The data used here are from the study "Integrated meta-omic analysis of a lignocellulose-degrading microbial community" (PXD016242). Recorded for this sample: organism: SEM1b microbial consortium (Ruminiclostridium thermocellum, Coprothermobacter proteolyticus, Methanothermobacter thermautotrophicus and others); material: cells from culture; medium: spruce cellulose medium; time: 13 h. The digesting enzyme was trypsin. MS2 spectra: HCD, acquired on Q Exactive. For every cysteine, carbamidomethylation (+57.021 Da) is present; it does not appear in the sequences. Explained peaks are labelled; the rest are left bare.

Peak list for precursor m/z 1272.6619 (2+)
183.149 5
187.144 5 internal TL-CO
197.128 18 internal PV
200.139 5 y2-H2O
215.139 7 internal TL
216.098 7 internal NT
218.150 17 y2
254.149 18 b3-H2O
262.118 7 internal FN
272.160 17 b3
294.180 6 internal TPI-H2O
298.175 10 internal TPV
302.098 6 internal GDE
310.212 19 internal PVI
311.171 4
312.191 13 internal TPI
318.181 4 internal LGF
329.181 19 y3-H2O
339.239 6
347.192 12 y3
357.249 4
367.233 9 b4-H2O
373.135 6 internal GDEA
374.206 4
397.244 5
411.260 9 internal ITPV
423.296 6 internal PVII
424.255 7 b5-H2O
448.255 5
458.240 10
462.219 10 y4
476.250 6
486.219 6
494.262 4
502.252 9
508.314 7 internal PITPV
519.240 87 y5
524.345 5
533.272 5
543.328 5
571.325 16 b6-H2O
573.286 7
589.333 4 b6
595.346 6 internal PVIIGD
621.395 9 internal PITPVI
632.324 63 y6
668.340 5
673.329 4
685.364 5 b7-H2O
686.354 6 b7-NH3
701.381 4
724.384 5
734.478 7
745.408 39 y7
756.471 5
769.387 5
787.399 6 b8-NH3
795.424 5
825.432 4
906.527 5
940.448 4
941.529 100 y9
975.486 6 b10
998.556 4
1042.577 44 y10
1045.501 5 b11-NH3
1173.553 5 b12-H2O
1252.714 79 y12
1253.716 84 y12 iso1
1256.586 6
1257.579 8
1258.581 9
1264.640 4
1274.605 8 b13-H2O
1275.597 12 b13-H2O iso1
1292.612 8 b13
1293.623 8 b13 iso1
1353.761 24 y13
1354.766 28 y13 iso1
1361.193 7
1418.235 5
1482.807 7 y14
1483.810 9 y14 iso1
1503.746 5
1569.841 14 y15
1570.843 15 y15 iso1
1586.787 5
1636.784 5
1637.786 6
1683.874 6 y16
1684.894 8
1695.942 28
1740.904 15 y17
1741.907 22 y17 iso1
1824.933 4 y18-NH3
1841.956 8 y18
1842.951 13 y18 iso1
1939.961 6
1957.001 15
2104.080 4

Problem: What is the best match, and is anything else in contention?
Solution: LGTLGFNTGNSETPITPVIIGDEAK (near certain, 99%)

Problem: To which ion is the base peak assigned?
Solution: The peak at m/z 941.529 is the ion y9, which here means the last 9 residues (PVIIGDEAK), charge 1+.

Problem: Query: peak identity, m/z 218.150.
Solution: m/z 218.150: y2, the last 2 residues (AK), charge 1+.

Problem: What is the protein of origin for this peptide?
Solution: 8-amino-7-ketopelargonate synthase (SAMN05660923_01919, A0A1H2ZYZ6, Tepidimicrobium xylanilyticum), residues 311 to 335.